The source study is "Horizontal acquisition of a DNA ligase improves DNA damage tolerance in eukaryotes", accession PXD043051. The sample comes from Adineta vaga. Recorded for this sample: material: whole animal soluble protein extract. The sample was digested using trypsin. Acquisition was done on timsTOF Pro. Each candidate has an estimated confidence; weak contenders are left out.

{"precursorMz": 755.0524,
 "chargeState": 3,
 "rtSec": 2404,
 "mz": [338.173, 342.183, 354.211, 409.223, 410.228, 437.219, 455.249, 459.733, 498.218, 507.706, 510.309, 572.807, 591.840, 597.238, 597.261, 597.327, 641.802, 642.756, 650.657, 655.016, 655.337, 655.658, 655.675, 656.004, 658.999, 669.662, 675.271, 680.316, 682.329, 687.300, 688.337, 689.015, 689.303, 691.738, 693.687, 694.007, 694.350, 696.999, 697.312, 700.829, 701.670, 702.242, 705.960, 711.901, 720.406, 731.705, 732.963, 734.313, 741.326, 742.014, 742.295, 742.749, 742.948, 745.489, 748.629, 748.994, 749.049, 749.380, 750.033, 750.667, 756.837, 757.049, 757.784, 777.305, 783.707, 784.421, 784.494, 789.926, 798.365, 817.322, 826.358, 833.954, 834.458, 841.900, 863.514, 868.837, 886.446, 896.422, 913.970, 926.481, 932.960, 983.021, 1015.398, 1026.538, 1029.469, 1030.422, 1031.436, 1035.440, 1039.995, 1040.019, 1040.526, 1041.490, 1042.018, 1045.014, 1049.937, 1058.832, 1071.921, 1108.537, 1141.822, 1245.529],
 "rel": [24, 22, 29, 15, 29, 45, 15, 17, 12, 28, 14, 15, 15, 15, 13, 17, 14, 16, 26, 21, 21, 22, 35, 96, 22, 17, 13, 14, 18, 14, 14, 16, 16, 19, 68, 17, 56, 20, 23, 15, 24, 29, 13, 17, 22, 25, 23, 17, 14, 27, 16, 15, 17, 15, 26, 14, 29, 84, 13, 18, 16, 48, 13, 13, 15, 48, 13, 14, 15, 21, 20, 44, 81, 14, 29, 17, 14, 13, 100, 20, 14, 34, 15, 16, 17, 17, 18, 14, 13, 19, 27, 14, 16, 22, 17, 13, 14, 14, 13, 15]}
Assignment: ALDHC(cam)VEQQYRPNAPIPVR
Match probability: 0.50
Close rivals: ALDHC(cam)VEQQYRPNAPLPVR (confidence 0.50)
Neutral mass: 2262.135 Da
Peak annotations, taking the likeliest candidate:
- y3-NH3, 354.211
- a4, 409.223
- b4, 437.219
- y9^2, 510.309
- y10^2, 591.840
- b5, 597.238
- y16^3, 655.337
- y16^3 isotope, 655.675
- b11^2, 700.829
- p-H2O^3, 749.049
- p-NH3^3, 749.380
- y13^2, 784.421
- y14^2, 833.954
- y14^2 isotope, 834.458
- b14^2, 841.900
- y8, 863.514
- y15^2, 913.970
- y17^2, 1040.019
- y17^2 isotope, 1040.526
- b18^2, 1045.014